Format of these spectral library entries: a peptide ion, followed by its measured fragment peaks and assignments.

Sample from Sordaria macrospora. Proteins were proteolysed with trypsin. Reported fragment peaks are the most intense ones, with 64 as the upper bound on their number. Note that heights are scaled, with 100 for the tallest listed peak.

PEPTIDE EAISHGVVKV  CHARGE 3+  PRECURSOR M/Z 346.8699
(72.080 m/z, 36) "imm. V",
(82.344 m/z, 1),
(82.430 m/z, 1),
(84.045 m/z, 15) "imm. E-H2O",
(84.081 m/z, 23) "imm. K-NH3",
(86.097 m/z, 100) "imm. L/I",
(102.055 m/z, 6) "a1",
(110.060 m/z, 3),
(110.072 m/z, 12) "imm. H",
(118.087 m/z, 14) "y1",
(120.081 m/z, 3),
(126.456 m/z, 2),
(126.467 m/z, 2),
(126.485 m/z, 2),
(129.102 m/z, 63) "int(GV-CO)",
(130.086 m/z, 4),
(136.075 m/z, 2),
(147.113 m/z, 7),
(155.081 m/z, 44),
(157.097 m/z, 1) "int(GV)",
(157.133 m/z, 9) "int(AI-CO)",
(173.092 m/z, 2) "a2",
(173.128 m/z, 1) "y3++",
(175.120 m/z, 2),
(179.948 m/z, 1),
(183.076 m/z, 14) "b2-H2O",
(183.149 m/z, 1),
(185.128 m/z, 1) "int(AI)",
(195.088 m/z, 2) "int(HG)",
(197.104 m/z, 4) "int(SH-CO)",
(207.087 m/z, 1) "int(SH-H2O)",
(208.072 m/z, 1),
(225.098 m/z, 22) "int(SH)",
(228.171 m/z, 8) "y2-H2O",
(229.156 m/z, 2) "y2-NH3",
(246.181 m/z, 13) "y2",
(268.165 m/z, 3),
(282.119 m/z, 6) "int(SHG)",
(287.061 m/z, 2),
(294.154 m/z, 3) "int(HGV)",
(313.684 m/z, 4),
(319.702 m/z, 8) "y6++",
(325.862 m/z, 2),
(336.696 m/z, 2),
(338.181 m/z, 2) "int(ISH)",
(345.249 m/z, 5) "y3",
(353.192 m/z, 5),
(354.214 m/z, 2) "y7-H2O++",
(354.706 m/z, 4) "y7-NH3++",
(363.218 m/z, 24) "y7++",
(381.188 m/z, 14) "int(SHGV)",
(384.193 m/z, 1),
(393.225 m/z, 7) "int(HGVV)",
(419.760 m/z, 4) "y8++",
(468.397 m/z, 2),
(480.255 m/z, 17),
(494.270 m/z, 6),
(501.342 m/z, 16) "y5",
(501.417 m/z, 2),
(539.326 m/z, 2),
(593.338 m/z, 8),
(626.358 m/z, 7),
(638.397 m/z, 3) "y6",
(725.431 m/z, 3) "y7"
Certainty: confident